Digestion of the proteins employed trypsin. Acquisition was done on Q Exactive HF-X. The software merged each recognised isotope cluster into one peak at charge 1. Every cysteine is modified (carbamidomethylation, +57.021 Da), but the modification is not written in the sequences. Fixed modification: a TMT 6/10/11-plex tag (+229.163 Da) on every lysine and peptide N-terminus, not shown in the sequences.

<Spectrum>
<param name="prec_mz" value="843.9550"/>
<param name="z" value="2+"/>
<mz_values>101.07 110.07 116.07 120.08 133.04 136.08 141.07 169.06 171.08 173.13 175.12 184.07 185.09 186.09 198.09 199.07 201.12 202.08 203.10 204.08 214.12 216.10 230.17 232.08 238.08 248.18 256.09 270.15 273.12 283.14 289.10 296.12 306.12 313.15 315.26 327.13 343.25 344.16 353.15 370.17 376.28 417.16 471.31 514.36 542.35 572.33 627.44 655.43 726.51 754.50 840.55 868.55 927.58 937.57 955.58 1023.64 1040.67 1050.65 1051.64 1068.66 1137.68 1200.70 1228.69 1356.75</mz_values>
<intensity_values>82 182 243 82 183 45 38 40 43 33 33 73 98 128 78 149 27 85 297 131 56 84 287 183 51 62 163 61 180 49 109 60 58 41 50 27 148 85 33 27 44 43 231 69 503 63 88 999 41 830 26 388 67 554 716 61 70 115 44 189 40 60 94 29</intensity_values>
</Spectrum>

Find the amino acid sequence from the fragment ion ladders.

Charge 2+ and m/z 843.9550 put the neutral mass of the precursor at 1685.895 Da.

Reading the b ions from the N-terminus, with a proton (1.007) as the start:
b1 343.25: +342.24 = L/I with the terminal +229.16
b2 471.31: +128.06 = Q
b3 542.35: +71.04 = A
b4 655.43: +113.08 = L/I
b5 754.50: +99.07 = V
b6 868.55: +114.05 = N
b7 955.58: +87.03 = S
b8 1068.66: +113.08 = L/I
b9 1228.69: +160.03 = C(+57.02)
b ion 1356.75: +128.06 = a gap that could be Q, or A + G
From the end of the b ladder to the whole peptide (MH+, less water): 312.14 = a gap of unknown composition

The steps fix LQALVNSLC{128.06}{312.14}, where a mass stands for residues that they leave open. L = Leu or Ile.

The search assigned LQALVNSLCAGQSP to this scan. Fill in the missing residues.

- AG: calculated 128.059, observed 128.06
- QSP: calculated 312.143, observed 312.14
Whole peptide: calculated 1685.897 Da, measured 1685.895.

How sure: very high, 99%
Assignments:
imm. Q	101.07
y1	116.07
imm. C(cam)	133.04
int SL-CO	173.13
int NS-H2O	184.07
y2-H2O	185.09
int GQ	186.09
int QS-H2O	198.09
int SL	201.12
int NS	202.08
y2	203.10
int CA-CO	204.08
int VN	214.12
int QS	216.10
whole tag	230.17
int CA	232.08
int GQS	273.12
int CAG	289.10
y3-H2O	313.15
a1	315.26
b1	343.25
int AGQS	344.16
y4-H2O	370.17
int CAGQ	417.16
b2	471.31
a3	514.36
b3	542.35
a4	627.44
b4	655.43
a5	726.51
b5	754.50
a6	840.55
b6	868.55
a7	927.58
b7-H2O	937.57
b7	955.58
a8	1040.67
b8-H2O	1050.65
b8-NH3	1051.64
b8	1068.66
a9	1200.70
b9	1228.69
b11	1356.75